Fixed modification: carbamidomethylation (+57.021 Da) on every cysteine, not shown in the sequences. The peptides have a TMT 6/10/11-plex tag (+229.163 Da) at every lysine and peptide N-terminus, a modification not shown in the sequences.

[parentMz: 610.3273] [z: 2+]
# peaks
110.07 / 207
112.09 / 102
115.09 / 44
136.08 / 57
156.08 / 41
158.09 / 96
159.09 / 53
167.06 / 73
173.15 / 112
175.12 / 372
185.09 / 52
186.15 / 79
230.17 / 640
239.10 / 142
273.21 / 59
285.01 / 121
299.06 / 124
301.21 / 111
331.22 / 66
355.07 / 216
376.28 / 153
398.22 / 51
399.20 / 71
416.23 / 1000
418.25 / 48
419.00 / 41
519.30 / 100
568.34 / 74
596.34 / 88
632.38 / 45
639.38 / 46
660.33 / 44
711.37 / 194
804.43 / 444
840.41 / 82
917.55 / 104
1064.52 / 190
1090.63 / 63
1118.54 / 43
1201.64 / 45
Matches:
  TSTIGDPSGR | 0.99
Modifications: only the fixed ones
Chemical formula: C47[13C]4H87N14[15N]O19
Calculated mass: 1218.6407 Da
Precursor error: -0.6 ppm
Backbone bonds with an ion: 6 of 9
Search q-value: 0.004
Source protein: Tyrosine--tRNA ligase (tyrS, Q0KED1)
Neutral mass: 1218.640 Da
Cleavage: one end was not made by the enzyme
Fragment ions: 112.09 R-NH3 immonium, 158.09 y1-NH3, 175.12 y1, 185.09 internal-PS, 230.17 intact tag, 331.22 b1, 398.22 y4-H2O, 399.20 y4-NH3, 416.23 y4, 418.25 b2, 519.30 b3, 632.38 b4, 804.43 b6

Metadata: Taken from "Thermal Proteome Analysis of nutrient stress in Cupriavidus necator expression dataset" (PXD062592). Species: Cupriavidus necator H16. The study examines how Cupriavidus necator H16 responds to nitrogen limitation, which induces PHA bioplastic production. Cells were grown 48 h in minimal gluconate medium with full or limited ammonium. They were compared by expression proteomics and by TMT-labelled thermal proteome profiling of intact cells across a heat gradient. Recorded for this sample: strain: H16; material: cells. Digestion: trypsin. Measurements were performed with Q Exactive as the instrument. These are deconvoluted peaks, so an ion of higher charge, the precursor included, can appear at its 1+ m/z.